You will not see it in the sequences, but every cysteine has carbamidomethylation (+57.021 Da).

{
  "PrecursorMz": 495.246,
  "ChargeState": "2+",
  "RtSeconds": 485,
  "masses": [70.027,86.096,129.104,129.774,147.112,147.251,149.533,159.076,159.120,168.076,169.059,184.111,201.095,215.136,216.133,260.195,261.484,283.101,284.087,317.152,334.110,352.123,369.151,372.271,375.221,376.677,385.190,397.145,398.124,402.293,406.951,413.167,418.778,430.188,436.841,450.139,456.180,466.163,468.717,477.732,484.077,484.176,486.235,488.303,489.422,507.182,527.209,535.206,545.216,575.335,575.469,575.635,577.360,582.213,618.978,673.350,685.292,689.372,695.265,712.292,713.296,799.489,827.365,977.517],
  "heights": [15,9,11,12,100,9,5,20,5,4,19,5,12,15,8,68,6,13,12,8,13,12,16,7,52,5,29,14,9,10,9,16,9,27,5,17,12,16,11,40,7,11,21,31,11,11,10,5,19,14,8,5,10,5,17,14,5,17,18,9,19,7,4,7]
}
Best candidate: EGNNSLDIK
Certainty: 99%
PTMs: none
Monoisotopic mass: 988.4825 Da
Intensity explained: 45%
Taxon: Equus caballus
Observed mass: 988.477 Da
Annotation:
- y1 +K, 147.112
- y2 +I, 260.195
- y3 +D, 375.221
- y4 +L, 488.303
- y5 +S, 575.335
- y6 +N, 689.372
- b2-H2O, 169.059
- b3-H2O, 283.101
- b3-NH3, 284.087
- b4-H2O, 397.145
- b4-NH3, 398.124
- b5-H2O, 484.176
- a2, 159.076
- parent-H2O++, 486.235
- internal NSLD, 430.188
- imm(L/I), 86.096

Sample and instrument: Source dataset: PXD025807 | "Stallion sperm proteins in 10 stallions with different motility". The biological material was derived from Equus caballus. Recorded for this sample: material: spermatozoa; method: reversed-phase UHPLC, positive ESI, Q-TOF, auto MS/MS, label-free. enzyme=trypsin. The technique used to fragment the peptides was CID.